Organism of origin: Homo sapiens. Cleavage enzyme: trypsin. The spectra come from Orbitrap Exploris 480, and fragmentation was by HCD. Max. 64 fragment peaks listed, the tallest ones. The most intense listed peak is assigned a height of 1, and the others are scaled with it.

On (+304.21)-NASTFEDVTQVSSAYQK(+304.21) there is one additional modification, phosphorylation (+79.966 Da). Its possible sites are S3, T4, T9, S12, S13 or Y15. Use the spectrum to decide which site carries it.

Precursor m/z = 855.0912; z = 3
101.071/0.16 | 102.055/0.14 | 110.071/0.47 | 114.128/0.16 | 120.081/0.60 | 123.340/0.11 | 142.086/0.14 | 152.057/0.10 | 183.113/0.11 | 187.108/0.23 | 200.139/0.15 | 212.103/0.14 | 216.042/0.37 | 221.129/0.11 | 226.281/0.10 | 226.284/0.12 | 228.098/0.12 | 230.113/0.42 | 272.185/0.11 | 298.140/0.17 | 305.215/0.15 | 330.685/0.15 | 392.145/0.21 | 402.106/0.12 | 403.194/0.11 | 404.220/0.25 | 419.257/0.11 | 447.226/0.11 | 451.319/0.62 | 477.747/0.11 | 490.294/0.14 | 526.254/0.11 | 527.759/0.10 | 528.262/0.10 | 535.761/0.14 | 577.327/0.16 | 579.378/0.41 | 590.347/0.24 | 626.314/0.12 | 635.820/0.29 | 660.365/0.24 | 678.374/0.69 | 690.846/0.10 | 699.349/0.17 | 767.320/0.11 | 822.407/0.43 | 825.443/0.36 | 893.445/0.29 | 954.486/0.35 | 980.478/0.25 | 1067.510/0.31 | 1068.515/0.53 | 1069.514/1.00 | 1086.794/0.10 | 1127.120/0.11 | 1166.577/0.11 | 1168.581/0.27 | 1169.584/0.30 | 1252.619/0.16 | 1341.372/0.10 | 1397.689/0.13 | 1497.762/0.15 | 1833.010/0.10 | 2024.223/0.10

The modification is on Y15: (+304.21)-NASTFEDVTQVSSAY(+79.97)QK(+304.21). ion(s): y4^2+ at 447.226, y3 at 822.407 and y4 at 893.445 | fits: Y15 | does not fit: S13. The signal assigned to y3 at 822.407, y4 at 893.445 and y5 at 980.478 is compatible with Y15 and not with S12. When tested against y3 at 822.407, y4 at 893.445 and y6 at 1067.510, the placement at Y15 holds and the placement at T9 does not.

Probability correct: 99%
Matched peaks:
  451.319 y1
  579.378 y2
  822.407 y3
  893.445 y4
  447.226 y4^2+
  980.478 y5
  1067.510 y6
  1166.577 y7
  419.257 b1
  490.294 b2
  577.327 b3
  678.374 b4
  825.443 b5
  954.486 b6
  1069.514 b7
  1168.581 b8
  1397.689 b10
  403.194 y3-17^2+
  660.365 b4-18
  187.108 internal-VS
  212.103 internal-TQ-18
  230.113 internal-TQ
  392.145 internal-FED
  402.106 internal-SAY(+79.97)
  101.071 Imm-Q
  102.055 Imm-E
  120.081 Imm-F
  216.042 Imm-Y(ph)
  305.215 intact tag
  1169.584 b8 isotope